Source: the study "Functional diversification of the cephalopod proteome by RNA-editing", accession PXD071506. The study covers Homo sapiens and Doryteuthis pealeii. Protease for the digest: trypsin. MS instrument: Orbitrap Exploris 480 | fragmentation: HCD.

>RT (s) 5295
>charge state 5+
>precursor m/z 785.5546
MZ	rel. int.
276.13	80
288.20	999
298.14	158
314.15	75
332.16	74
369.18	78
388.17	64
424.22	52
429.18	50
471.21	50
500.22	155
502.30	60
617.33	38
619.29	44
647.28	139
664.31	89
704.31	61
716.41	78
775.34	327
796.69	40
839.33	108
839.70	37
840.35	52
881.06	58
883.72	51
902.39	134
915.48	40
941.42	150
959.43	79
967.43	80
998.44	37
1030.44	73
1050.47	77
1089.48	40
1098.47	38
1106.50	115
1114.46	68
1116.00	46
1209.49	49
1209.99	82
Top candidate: APEAMFQPSFLGMESAGIHETTYNSIM[Oxidation]KC[Cysteinyl]DVDIR
Reliability: 75%
Other contenders: APEAMFQPSFLGM[Oxidation]ESAGIHETTYNSIMKC[Cysteinyl]DVDIR, 10%
Same sequence; the site is what is uncertain.
Source protein: Actin (Q9NC39) | Position in protein: 168-201
Assigned peaks, taking the likeliest candidate:
y2: 288.20
y4: 502.30
y5: 617.33
y6: 839.33
y7: 967.43
y8: 1114.46
y16 2+: 1030.44
y20 3+: 796.69
y21 3+: 839.70
y23 3+: 902.39
y27 3+: 1050.47
b3: 298.14
b4: 369.18
b5: 500.22
b6: 647.28
b7: 775.34
b9: 959.43
b10: 1106.50
y16-CH4SO 2+: 998.44
b9-H2O: 941.42
a6: 619.29
FQ internal: 276.13
PSF-H2O internal: 314.15
PSF internal: 332.16
PEAM internal: 429.18
PEAMFQ internal: 704.31